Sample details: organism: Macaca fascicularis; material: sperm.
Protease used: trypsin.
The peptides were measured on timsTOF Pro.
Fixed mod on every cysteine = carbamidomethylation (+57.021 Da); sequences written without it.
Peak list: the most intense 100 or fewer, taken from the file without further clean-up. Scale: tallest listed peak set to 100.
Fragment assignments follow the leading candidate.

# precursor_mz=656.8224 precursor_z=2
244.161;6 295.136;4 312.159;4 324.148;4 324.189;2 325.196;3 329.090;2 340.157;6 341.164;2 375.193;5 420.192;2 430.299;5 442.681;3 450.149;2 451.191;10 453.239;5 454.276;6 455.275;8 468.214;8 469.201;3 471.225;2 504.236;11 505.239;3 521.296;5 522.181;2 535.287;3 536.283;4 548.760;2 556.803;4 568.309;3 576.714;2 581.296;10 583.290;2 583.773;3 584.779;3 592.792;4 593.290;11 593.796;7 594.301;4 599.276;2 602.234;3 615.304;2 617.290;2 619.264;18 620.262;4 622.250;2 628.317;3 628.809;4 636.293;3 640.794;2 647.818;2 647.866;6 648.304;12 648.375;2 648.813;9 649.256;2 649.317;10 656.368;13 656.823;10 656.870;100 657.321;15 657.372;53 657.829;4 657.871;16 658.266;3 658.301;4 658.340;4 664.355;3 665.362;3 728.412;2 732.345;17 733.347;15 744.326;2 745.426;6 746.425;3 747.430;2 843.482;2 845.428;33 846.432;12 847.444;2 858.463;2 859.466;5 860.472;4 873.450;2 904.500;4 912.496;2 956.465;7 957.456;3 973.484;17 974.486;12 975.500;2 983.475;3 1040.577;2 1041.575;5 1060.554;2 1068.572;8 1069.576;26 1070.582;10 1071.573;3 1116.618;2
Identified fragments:
* 340.157 = b4
* 341.164 = b4 isotope
* 375.193 = y3
* 451.191 = b5-NH3
* 453.239 = T[-18.0106]QQI internal
* 468.214 = b5
* 504.236 = y4
* 505.239 = y4 isotope
* 581.296 = b6
* 592.792 = y10(2+)
* 602.234 = y5-NH3
* 619.264 = y5
* 620.262 = y5 isotope
* 628.317 = y11(2+)
* 647.818 = precursor-H2O(2+)
* 648.304 = precursor-NH3(2+)
* 656.823 = precursor(2+)
* 657.321 = precursor(2+) isotope
* 732.345 = y6
* 733.347 = y6 isotope
* 845.428 = y7
* 846.432 = y7 isotope
* 956.465 = y8-NH3
* 973.484 = y8
* 974.486 = y8 isotope
Matches: {"GAT[-18.0106]QQILDEAER": "90%"}
Intensity explained: 35%
Bond coverage: 8 of 11
Order not fixed by the main ion series: T3-Q4, A10-R12